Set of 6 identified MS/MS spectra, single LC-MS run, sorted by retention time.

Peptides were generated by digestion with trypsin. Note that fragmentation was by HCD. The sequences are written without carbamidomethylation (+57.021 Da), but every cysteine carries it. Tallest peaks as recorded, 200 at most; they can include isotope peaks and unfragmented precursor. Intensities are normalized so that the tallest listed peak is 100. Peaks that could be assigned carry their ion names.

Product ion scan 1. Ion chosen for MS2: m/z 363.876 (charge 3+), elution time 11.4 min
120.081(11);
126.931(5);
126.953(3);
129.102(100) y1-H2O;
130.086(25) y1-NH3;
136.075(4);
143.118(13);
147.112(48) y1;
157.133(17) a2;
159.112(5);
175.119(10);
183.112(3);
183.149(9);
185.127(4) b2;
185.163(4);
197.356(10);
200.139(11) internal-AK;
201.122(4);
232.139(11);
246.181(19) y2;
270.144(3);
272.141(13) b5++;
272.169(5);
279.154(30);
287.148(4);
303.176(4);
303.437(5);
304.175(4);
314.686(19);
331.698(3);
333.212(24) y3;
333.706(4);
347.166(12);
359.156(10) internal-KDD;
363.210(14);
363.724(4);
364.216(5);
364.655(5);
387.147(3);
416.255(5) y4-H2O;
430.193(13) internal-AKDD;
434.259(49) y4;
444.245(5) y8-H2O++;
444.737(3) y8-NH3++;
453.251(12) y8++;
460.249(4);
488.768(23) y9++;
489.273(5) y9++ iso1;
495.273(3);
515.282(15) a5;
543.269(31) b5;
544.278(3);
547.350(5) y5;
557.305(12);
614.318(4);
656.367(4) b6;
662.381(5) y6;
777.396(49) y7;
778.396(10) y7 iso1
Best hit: LAKDDITSVK
Confidence: 99%
Bond coverage: 9 of 9
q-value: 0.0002

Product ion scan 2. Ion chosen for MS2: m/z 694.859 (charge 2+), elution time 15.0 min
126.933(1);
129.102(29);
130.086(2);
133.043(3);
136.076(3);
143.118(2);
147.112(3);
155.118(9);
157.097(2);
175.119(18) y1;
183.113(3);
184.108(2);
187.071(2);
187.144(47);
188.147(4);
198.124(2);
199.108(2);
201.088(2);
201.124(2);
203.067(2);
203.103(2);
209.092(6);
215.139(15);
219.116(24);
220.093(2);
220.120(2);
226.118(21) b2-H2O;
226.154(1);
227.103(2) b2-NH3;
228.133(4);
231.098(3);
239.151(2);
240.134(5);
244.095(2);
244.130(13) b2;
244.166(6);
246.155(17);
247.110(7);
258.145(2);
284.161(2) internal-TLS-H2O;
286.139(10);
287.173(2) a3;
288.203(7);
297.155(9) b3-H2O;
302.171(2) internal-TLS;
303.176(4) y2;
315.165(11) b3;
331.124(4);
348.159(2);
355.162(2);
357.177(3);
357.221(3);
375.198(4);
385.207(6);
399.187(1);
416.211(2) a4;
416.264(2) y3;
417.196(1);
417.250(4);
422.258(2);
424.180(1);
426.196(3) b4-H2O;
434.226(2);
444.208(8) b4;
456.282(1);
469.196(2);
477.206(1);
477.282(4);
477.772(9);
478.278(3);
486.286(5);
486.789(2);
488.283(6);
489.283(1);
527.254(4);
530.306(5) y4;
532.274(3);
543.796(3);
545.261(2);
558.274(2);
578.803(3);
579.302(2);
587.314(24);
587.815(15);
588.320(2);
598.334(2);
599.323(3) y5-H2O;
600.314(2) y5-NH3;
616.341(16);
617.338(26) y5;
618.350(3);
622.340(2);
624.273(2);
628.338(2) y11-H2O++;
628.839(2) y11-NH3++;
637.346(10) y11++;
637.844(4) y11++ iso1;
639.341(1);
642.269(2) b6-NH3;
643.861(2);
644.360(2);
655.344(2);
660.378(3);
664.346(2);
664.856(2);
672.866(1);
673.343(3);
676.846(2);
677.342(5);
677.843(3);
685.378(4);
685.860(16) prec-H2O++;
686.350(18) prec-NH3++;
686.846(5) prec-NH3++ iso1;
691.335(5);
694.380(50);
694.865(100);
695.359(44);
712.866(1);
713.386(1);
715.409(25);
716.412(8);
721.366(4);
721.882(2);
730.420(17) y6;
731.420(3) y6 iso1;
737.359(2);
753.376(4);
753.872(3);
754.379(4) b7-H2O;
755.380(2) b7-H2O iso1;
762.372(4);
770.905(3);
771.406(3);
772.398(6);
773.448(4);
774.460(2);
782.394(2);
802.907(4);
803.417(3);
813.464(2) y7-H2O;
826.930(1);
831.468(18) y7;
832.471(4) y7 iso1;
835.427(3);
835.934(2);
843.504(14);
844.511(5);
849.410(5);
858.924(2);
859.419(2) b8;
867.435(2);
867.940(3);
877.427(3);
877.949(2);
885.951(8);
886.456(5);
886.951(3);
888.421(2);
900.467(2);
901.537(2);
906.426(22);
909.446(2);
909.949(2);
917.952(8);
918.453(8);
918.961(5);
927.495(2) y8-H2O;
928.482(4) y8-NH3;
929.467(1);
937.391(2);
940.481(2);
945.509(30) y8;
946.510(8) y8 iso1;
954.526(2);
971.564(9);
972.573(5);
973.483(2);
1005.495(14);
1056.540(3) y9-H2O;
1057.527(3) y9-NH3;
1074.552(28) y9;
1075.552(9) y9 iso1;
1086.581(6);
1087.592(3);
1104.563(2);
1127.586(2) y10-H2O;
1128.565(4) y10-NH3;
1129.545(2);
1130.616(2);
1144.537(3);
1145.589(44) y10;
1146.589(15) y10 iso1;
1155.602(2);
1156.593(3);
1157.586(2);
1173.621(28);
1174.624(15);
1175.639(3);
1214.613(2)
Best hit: DKAENTLSNLQR
Confidence: 99%
Bond coverage: 11 of 11
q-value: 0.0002

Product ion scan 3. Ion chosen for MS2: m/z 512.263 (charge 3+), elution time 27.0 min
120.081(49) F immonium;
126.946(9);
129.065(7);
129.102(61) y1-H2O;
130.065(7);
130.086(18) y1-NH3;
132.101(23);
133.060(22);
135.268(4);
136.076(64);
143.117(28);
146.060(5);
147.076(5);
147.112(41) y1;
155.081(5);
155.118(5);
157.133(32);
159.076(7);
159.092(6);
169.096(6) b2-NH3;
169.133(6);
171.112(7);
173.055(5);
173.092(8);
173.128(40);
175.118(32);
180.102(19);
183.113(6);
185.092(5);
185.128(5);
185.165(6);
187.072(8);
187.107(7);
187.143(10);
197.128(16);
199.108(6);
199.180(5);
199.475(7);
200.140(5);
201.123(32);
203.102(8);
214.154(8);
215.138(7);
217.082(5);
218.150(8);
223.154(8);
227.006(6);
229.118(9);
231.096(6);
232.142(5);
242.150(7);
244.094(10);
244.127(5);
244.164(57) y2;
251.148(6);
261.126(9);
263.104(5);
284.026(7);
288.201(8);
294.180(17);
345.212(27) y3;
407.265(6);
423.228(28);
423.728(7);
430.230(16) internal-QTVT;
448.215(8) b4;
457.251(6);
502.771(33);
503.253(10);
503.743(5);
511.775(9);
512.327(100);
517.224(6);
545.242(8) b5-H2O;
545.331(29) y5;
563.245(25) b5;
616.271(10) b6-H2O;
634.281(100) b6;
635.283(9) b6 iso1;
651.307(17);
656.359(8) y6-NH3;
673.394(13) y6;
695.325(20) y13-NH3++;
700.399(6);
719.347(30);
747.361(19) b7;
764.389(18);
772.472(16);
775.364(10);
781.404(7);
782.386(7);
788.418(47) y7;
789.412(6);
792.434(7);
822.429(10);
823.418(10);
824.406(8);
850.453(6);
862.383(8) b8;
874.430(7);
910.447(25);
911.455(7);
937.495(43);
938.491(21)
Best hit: KGDFDAIDQTVTPK
Confidence: 99%
Bond coverage: 9 of 13
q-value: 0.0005

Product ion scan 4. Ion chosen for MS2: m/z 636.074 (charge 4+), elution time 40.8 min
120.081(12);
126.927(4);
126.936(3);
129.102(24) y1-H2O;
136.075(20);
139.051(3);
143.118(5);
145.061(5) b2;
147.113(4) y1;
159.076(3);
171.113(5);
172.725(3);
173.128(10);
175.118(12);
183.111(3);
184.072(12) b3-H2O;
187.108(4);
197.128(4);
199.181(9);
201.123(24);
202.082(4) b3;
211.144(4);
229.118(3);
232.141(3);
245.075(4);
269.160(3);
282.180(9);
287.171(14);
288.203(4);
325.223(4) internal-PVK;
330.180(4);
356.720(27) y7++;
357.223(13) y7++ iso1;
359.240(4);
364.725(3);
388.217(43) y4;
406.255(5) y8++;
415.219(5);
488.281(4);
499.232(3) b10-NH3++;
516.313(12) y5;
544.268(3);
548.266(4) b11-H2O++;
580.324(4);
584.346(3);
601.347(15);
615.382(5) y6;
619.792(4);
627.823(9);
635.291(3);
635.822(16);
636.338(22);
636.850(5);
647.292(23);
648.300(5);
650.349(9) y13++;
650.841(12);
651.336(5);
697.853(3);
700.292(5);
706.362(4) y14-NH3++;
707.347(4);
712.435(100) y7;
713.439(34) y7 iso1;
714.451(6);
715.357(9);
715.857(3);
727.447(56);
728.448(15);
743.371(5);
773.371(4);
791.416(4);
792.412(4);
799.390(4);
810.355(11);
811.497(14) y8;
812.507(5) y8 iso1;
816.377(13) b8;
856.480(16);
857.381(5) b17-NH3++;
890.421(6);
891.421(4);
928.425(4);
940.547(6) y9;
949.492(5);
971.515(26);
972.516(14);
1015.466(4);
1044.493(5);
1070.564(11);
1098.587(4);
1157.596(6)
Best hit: GSGLANRCPTVESNGTEVPVKPGSK
Confidence: 90%
Bond coverage: 11 of 24
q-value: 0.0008

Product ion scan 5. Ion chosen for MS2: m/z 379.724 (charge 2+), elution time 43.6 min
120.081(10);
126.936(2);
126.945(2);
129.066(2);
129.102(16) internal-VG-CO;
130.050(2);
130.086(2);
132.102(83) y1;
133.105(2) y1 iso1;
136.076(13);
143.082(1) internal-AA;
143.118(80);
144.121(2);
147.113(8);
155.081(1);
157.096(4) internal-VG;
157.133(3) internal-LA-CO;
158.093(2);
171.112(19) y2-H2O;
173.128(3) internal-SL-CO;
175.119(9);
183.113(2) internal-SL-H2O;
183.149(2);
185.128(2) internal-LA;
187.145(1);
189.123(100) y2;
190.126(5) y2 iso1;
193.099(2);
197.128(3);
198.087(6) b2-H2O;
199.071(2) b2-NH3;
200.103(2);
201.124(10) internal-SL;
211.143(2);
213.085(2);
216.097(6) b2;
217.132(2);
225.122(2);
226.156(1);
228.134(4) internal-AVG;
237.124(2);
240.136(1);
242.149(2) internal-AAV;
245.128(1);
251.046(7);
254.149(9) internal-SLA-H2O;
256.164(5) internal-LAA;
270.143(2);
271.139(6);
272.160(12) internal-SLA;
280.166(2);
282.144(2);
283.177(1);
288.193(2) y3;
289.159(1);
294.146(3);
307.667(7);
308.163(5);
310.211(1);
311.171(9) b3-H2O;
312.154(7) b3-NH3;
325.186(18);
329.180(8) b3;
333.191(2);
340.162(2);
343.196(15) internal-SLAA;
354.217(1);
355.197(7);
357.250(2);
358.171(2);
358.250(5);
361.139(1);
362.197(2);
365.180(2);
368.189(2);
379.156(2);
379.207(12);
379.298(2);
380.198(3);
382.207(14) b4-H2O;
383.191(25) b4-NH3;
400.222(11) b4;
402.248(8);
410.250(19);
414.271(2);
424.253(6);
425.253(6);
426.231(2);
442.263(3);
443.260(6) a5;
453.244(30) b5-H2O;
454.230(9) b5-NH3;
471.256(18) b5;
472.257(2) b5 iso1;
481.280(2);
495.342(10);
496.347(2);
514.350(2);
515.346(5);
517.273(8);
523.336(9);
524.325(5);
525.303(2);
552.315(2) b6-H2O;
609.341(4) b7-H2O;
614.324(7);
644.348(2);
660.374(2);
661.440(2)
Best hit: QSLAAVGL
Confidence: 99%
Bond coverage: 6 of 7
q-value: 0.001

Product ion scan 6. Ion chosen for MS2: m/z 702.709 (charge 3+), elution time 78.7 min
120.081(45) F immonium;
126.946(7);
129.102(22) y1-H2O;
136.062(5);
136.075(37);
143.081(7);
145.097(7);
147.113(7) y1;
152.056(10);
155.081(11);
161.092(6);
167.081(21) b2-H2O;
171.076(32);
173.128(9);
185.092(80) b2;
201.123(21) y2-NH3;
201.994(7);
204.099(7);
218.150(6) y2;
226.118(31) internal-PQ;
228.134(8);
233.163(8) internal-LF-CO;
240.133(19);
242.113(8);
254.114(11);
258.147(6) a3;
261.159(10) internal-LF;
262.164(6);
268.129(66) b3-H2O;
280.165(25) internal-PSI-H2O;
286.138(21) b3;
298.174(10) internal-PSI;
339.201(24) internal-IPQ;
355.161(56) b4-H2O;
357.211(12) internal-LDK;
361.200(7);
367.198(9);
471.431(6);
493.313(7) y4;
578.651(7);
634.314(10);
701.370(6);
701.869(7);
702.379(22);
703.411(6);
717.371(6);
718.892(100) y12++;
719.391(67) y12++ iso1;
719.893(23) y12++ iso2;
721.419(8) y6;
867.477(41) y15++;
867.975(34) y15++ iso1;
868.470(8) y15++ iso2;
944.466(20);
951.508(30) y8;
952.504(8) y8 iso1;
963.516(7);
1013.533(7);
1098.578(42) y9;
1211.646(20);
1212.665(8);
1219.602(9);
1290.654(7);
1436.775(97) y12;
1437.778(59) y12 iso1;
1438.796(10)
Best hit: [Acetyl]-AATSPSIPQLFTELDKFAK
Confidence: 99%
Bond coverage: 10 of 18
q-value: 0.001